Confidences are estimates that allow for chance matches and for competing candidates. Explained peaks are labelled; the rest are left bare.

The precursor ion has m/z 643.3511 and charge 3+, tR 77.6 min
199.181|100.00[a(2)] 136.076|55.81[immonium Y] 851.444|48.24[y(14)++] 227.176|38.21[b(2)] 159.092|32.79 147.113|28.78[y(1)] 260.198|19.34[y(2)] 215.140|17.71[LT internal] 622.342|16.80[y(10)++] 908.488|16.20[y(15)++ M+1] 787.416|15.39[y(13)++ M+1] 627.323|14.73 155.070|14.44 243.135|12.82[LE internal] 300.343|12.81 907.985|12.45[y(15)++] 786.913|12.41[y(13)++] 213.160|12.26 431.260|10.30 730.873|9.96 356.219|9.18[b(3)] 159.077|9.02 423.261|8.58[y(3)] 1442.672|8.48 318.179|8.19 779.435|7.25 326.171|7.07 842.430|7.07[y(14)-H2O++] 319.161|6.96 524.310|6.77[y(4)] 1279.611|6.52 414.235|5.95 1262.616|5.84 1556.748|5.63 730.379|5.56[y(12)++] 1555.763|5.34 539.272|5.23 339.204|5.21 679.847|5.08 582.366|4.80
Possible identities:
#1 LLELTDYRESLATYLK 99%
Modifications: none; Precursor error: +0.6 ppm; Intensity explained: 68%; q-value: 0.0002; From protein: Nucleolar protein 5, putative (PF3D7_1008800, Q8IJV7); Species: Plasmodium falciparum; Order taken from the database: T5-D6, Y7-A12

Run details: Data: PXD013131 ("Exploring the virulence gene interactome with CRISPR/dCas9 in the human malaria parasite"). The sample comes from Plasmodium falciparum 3D7. Experimental condition: strain: 3D7. Protease used: trypsin. MS instrument: Q Exactive HF-X | fragmentation: HCD.